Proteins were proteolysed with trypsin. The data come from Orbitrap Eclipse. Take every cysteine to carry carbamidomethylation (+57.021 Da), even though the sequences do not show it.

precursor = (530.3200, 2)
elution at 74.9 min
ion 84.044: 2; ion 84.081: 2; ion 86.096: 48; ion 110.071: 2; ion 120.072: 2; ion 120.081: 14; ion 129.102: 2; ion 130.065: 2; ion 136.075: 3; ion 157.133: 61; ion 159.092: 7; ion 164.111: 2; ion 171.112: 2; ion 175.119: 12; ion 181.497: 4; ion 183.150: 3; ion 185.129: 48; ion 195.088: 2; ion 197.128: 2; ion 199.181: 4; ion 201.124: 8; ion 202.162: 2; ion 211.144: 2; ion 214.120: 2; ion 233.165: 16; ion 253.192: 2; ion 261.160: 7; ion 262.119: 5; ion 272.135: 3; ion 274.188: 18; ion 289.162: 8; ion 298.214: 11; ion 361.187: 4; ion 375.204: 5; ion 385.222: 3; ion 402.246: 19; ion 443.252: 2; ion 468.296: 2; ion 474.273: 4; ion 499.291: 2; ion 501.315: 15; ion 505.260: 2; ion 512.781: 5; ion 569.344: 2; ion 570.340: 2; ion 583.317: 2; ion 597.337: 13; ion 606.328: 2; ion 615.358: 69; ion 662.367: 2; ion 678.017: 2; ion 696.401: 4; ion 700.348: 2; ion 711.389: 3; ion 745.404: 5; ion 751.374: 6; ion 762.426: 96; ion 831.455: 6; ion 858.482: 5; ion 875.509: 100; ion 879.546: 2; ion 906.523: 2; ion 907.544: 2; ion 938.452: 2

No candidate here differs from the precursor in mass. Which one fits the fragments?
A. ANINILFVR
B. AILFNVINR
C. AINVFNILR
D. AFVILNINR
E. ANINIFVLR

AILFNVINR (B).

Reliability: secure
Explained peaks: imm. L/I = 86.096, imm. F = 120.081, a2 = 157.133, y1 = 175.119, b2 = 185.129, int NV = 214.120, int LF-28 = 233.165, int LF = 261.160, int FN = 262.119, y2-17 = 272.135, y2 = 289.162, b3 = 298.214, int FNV = 361.187, int LFN = 375.204, y3-17 = 385.222, y3 = 402.246, int LFNV = 474.273, y4 = 501.315, y5 = 615.358, y6-17 = 745.404, y6 = 762.426, y7-17 = 858.482, y7 = 875.509
Probable second peptide in the scan: RTPLEVPLWPTSRPPDVR (4+, m/z 529.80): y2 = 274.188, b4 = 468.296, y5 = 583.317, b5 = 597.337, b6 = 696.401